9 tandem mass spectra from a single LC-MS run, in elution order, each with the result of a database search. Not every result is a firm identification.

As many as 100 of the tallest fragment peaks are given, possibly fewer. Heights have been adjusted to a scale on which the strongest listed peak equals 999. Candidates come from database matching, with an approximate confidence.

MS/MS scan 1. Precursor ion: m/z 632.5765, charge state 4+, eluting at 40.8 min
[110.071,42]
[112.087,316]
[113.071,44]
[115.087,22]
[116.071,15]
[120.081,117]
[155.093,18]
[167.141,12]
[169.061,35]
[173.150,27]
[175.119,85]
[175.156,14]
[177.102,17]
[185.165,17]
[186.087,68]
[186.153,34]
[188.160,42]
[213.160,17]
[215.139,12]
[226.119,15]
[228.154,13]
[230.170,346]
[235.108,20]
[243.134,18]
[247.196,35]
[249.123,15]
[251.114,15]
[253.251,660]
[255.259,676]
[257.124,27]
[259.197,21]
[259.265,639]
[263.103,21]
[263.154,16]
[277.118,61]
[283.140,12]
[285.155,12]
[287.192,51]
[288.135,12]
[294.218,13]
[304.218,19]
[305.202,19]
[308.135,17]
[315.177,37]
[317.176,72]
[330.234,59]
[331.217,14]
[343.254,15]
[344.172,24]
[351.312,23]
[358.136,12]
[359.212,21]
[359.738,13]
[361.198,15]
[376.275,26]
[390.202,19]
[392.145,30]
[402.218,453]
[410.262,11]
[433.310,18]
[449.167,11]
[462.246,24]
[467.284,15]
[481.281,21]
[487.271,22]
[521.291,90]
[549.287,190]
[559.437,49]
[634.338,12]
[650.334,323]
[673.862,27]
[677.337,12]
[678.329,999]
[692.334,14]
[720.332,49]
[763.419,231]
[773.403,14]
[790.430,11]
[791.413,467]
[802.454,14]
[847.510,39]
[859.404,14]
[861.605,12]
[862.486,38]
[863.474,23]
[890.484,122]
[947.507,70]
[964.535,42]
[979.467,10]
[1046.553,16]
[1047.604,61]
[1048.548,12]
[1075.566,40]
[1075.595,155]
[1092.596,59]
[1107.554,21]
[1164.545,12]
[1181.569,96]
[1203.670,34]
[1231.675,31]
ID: (+229.16)-K(+229.16)MEGGNVGDTGFREETWR (good, 90%)
Source protein: Late embryogenesis abundant protein ECP63-like domain-containing protein (KIW84_062107, A0A9D5A5D8); Neutral mass: 2526.277 Da; Residues whose order the peaks leave open: V7-D9, T10-R13
Marked peaks: 175.119 y1, 361.198 y2, 462.246 y3, 720.332 y5, 1181.569 y9, 294.218 b1^2, 359.738 b2^2, 847.510 b3, 481.281 b5^2, 1075.595 b6, 673.862 b9^2, 344.172 y2-NH3, 859.404 y6-NH3, 1164.545 y9-NH3, 559.437 a1, 1047.604 a6, 112.087 imm(R-NH3), 120.081 imm(F), 230.170 whole tag

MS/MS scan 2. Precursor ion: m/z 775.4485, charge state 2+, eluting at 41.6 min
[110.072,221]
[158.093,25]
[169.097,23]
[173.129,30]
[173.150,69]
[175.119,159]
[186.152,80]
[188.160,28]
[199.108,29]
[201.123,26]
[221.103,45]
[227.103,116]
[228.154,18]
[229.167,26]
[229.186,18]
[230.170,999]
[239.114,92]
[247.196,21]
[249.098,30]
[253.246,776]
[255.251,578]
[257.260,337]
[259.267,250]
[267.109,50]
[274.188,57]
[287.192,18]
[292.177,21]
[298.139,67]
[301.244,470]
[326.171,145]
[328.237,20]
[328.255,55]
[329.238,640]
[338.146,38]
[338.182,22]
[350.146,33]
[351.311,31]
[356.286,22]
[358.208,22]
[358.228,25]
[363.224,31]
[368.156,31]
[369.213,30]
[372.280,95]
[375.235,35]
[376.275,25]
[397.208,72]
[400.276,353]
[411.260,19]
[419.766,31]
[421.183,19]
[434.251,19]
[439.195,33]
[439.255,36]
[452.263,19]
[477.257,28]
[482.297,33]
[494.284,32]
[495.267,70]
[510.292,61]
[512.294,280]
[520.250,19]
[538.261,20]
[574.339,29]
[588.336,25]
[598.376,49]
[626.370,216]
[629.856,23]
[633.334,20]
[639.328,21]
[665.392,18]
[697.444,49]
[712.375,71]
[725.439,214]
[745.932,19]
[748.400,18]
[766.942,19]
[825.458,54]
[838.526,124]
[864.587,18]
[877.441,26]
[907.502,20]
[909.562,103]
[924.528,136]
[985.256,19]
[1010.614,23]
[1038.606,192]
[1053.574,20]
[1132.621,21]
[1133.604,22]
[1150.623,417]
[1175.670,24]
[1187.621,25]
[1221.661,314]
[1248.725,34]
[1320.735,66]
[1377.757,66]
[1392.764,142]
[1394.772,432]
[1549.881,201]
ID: (+229.16)-VAPEVIAEHTVR (firm, 99%)
Neutral mass: 1548.882 Da; Residues whose order the peaks leave open: none
Marked peaks: 175.119 y1, 274.188 y2, 375.235 y3, 512.294 y4, 712.375 y6, 825.458 y7, 924.528 y8, 1053.574 y9, 1150.623 y10, 1221.661 y11, 329.238 b1, 400.276 b2, 626.370 b4, 725.439 b5, 838.526 b6, 909.562 b7, 1038.606 b8, 1175.670 b9, 588.336 b9^2, 158.093 y1-NH3, 358.208 y3-NH3, 494.284 y4-H2O, 495.267 y4-NH3, 907.502 y8-NH3, 1132.621 y10-H2O, 1133.604 y10-NH3, 629.856 b10-H2O^2, 301.244 a1, 372.280 a2, 598.376 a4, 697.444 a5, 1010.614 a8, 766.942 prec-NH3^2, 1549.881 prec, 169.097 internal AP, 173.129 internal TV-CO, 199.108 internal PE-CO, 201.123 internal TV, 221.103 internal HT-H2O, 227.103 internal PE, 239.114 internal HT, 249.098 internal EH-H2O, 267.109 internal EH, 298.139 internal APE, 326.171 internal PEV, 338.146 internal AEH, 338.182 internal HTV, 350.146 internal EHT-H2O, 368.156 internal EHT, 397.208 internal APEV, 439.195 internal AEHT, 439.255 internal PEVI, 510.292 internal PEVIA, 110.072 imm(H), 230.170 whole tag

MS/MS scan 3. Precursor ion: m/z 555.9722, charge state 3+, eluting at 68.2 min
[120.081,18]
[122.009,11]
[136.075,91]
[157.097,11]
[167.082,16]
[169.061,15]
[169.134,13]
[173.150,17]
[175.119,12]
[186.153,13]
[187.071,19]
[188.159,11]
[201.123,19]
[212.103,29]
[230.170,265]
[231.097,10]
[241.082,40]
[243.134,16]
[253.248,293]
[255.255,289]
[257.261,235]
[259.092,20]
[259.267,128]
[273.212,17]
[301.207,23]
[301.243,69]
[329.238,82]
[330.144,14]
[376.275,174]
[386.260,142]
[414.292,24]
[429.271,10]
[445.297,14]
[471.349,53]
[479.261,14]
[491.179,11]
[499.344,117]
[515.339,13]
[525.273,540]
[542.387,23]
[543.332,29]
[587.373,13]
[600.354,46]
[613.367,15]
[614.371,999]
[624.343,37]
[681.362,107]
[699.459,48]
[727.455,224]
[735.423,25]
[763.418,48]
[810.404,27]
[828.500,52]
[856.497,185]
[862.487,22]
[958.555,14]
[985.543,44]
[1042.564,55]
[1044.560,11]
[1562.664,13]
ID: [+229.1629]-VGIDLEEGVC[+45.9877]K[+229.1629] (good, 90%)
Source protein: CCT-theta (KIW84_061193, A0A9D4W3Q5); Neutral mass: 1664.895 Da
Marked peaks: 376.275 y1, 525.273 y2, 624.343 y3, 681.362 y4, 810.404 y5, 329.238 b1, 386.260 b2, 499.344 b3, 614.371 b4, 727.455 b5, 856.497 b6, 985.543 b7, 1042.564 b8, 301.243 a1, 471.349 a3, 699.459 a5, 828.500 a6, 157.097 internal GV, 169.061 internal EG-H2O, 187.071 internal EG, 231.097 internal EE-CO, 241.082 internal EE-H2O, 243.134 internal LE, 259.092 internal EE, 230.170 whole tag

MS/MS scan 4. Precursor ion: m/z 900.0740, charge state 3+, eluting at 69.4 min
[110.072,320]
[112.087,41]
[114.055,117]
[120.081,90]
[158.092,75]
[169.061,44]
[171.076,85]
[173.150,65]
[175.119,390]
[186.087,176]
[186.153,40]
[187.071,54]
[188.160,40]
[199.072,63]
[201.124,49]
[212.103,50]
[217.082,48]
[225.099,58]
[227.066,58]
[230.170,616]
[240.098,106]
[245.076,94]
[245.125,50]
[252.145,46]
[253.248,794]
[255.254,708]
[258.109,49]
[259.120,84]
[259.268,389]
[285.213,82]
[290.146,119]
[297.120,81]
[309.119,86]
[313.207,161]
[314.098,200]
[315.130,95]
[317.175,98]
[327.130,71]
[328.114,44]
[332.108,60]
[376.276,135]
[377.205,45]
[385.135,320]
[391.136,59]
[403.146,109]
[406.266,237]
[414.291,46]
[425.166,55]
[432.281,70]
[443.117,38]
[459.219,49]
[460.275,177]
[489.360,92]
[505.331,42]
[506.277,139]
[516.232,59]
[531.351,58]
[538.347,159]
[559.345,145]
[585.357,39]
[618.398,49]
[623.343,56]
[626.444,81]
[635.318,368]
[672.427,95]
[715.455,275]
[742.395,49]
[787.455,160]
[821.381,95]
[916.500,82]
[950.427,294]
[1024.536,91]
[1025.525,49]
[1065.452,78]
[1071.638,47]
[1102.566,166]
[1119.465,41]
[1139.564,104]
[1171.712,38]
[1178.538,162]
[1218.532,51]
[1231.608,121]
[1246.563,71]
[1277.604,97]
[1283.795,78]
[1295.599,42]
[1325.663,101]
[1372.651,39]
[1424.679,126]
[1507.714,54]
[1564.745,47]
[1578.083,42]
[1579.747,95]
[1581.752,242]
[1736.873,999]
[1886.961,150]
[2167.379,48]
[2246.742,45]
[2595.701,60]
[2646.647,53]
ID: [+42.0106]-AGSSEEGQVISC[+45.9877]HSVDAWNDILHR (good, 90%)
Source protein: Thioredoxin h (trxh, Q9AR82); Neutral mass: 2697.200 Da
Marked peaks: 175.119 y1, 538.347 y4, 1024.536 y8, 1139.564 y9, 1325.663 y11, 114.055 b1, 171.076 b2, 258.109 b3, 158.092 y1-NH3, 240.098 b3-H2O, 327.130 b4-H2O, 110.072 imm(H), 112.087 imm(R-NH3)

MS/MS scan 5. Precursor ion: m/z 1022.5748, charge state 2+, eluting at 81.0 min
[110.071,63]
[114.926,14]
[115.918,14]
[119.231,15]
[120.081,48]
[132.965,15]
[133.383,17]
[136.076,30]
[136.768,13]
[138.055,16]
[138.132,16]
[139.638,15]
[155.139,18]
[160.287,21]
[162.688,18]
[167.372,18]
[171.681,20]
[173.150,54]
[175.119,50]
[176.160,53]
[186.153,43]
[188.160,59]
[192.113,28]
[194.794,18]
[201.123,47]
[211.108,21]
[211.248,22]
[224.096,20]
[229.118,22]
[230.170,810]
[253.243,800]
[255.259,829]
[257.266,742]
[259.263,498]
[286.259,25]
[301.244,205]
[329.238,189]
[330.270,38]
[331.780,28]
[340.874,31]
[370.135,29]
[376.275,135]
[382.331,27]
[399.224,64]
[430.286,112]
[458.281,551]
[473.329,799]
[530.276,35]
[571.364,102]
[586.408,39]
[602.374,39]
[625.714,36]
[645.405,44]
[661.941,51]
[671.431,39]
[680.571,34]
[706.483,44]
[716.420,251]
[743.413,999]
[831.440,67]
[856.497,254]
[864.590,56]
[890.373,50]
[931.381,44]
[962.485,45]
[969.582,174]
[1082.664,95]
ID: (+229.16)-VELGDILLMDGGEPK(+229.16) (firm, 99%)
Source protein: glutamate N-acetyltransferase (KIW84_061833, A0A9D4W3I3); Neutral mass: 2043.135 Da; Residues whose order the peaks leave open: G4-D5
Marked peaks: 376.275 y1, 473.329 y2, 602.374 y3, 716.420 y5, 831.440 y6, 962.485 y7, 329.238 b1, 458.281 b2, 571.364 b3, 743.413 b5, 856.497 b6, 969.582 b7, 1082.664 b8, 301.244 a1, 430.286 a2, 201.123 internal DI-CO, 229.118 internal DI, 399.224 internal LGDI, 230.170 whole tag

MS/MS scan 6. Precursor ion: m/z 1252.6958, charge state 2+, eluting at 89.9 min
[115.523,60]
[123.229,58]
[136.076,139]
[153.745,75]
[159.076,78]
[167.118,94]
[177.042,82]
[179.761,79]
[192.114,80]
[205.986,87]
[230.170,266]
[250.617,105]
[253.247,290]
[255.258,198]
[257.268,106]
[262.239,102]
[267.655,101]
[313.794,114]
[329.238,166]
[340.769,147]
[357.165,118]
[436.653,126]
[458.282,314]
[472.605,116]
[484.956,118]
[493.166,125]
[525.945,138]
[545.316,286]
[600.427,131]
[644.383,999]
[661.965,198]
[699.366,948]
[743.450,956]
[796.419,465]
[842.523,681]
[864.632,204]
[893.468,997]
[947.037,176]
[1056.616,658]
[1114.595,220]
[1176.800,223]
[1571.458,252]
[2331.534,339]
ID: (+229.16)-VESVVVVDYVVPPPPPPQSASL (good, 90%)
Source protein: Stress-response A/B barrel domain-containing protein (KIW84_040625, A0A9D4X7K7); Neutral mass: 2503.377 Da; Residues whose order the peaks leave open: V7-D8, Y9-P13, P16-L22
Marked peaks: 699.366 y7, 796.419 y8, 893.468 y9, 329.238 b1, 458.282 b2, 545.316 b3, 644.383 b4, 743.450 b5, 842.523 b6, 1056.616 b8, 159.076 internal SA, 136.076 imm(Y), 230.170 whole tag

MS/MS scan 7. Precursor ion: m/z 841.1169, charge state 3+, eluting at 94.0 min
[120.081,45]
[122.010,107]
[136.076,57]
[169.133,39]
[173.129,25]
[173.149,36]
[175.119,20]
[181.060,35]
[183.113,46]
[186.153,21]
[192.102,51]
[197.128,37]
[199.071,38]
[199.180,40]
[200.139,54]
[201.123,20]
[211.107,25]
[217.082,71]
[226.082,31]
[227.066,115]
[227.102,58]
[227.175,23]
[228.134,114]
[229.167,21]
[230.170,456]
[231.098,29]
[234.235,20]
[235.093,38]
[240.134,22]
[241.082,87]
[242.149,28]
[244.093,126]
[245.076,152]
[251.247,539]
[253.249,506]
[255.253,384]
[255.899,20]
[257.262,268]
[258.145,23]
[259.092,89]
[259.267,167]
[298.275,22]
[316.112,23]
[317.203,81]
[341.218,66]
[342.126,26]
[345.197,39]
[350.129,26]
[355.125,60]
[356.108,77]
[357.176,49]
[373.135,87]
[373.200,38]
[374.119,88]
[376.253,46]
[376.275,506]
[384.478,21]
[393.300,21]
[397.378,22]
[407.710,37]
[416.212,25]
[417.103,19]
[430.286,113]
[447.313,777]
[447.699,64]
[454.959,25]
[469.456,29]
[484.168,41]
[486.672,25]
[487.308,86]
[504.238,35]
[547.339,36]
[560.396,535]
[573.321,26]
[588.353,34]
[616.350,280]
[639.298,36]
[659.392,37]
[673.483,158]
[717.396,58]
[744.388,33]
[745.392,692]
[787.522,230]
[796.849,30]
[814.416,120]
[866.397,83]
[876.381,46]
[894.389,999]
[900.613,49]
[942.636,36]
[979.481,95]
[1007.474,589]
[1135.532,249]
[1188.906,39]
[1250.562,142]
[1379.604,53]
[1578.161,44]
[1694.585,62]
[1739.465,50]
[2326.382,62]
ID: [+229.1629]-SIGEEC[+45.9877]IQDEELLNLLAK[+229.1629] (good, 90%)
Source protein: tyrosine--tRNA ligase (KIW84_062807, A0A9D4W5Z1); Neutral mass: 2520.329 Da
Marked peaks: 376.275 y1, 447.313 y2, 560.396 y3, 673.483 y4, 787.522 y5, 900.613 y6, 317.203 b1, 430.286 b2, 487.308 b3, 616.350 b4, 745.392 b5, 894.389 b6, 1007.474 b7, 1135.532 b8, 1250.562 b9, 1379.604 b10, 876.381 b6-H2O, 588.353 a4, 717.396 a5, 866.397 a6, 979.481 a7, 199.180 internal LL-CO, 200.139 internal LN-CO, 217.082 internal DE-CO, 227.066 internal DE-H2O, 227.175 internal LL, 228.134 internal LN, 231.098 internal EE-CO, 241.082 internal EE-H2O, 242.149 internal IQ, 244.093 internal QD, 245.076 internal DE, 259.092 internal EE, 316.112 internal GEE, 341.218 internal LLN, 355.125 internal QDE-H2O, 356.108 internal DEE-H2O, 357.176 internal IQD, 373.135 internal QDE, 374.119 internal DEE, 230.170 whole tag

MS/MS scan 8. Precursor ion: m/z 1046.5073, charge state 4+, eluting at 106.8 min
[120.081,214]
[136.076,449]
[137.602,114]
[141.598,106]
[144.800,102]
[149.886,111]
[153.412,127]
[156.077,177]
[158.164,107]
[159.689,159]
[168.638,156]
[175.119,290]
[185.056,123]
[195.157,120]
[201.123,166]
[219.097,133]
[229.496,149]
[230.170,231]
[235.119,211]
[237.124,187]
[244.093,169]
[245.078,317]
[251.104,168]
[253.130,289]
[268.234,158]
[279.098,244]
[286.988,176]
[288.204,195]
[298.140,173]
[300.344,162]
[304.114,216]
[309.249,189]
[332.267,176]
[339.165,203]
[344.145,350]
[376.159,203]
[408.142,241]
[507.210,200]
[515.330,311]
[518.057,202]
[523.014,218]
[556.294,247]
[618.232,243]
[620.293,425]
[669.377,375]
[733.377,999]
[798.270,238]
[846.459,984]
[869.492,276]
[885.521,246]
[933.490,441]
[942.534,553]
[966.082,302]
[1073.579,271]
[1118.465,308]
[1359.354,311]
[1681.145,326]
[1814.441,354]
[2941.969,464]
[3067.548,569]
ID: (+229.16)-M(+15.99)NELLSTDGQELITTYDEVYDTFDAMGLQENLLR (good, 90%)
Source protein: RNA helicase (KIW84_058030, A0A9D5AIX9); Neutral mass: 4182.000 Da; Residues whose order the peaks leave open: M1-E3, T7-A25, L28-E30, N31-L32
Marked peaks: 175.119 y1, 288.204 y2, 515.330 y4, 885.521 y7, 942.534 y8, 1073.579 y9, 620.293 b3, 733.377 b4, 846.459 b5, 933.490 b6, 556.294 b3-CH4SO, 669.377 b4-CH4SO, 869.492 b6-CH4SO, 304.114 internal STD, 344.145 internal DEV, 408.142 internal YDE, 507.210 internal YDEV, 120.081 imm(F), 136.076 imm(Y), 230.170 whole tag

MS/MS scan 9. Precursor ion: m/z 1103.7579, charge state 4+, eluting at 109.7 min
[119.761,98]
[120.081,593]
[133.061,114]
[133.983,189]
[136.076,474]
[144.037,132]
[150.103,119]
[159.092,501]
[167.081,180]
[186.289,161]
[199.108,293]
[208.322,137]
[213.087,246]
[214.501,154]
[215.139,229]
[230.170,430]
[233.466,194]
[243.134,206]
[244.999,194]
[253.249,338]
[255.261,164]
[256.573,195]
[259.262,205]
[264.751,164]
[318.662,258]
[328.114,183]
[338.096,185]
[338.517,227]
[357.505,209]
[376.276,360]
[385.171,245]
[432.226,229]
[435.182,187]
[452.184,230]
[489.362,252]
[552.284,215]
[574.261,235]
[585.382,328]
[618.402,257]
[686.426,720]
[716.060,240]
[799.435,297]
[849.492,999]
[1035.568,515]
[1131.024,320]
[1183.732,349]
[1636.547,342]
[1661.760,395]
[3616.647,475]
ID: (+229.16)-ILETYWLEEDDETMPTGEGFNFGGSEVPSVPTGGFNFN (tentative, 60%)
Neutral mass: 4411.002 Da
Marked peaks: 133.061 y1, 585.382 b3, 686.426 b4, 849.492 b5, 1035.568 b6, 385.171 internal PTGE, 574.261 internal PTGGFN, 120.081 imm(F), 136.076 imm(Y), 159.092 imm(W), 230.170 whole tag

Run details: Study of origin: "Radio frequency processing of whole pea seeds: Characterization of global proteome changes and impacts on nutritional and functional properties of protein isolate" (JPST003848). The sample analysed here came from Lathyrus oleraceus subsp. oleraceus. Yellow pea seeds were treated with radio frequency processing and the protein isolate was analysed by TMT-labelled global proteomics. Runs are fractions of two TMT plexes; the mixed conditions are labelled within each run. Proteolytic enzyme: trypsin. Instrument of acquisition: Q Exactive.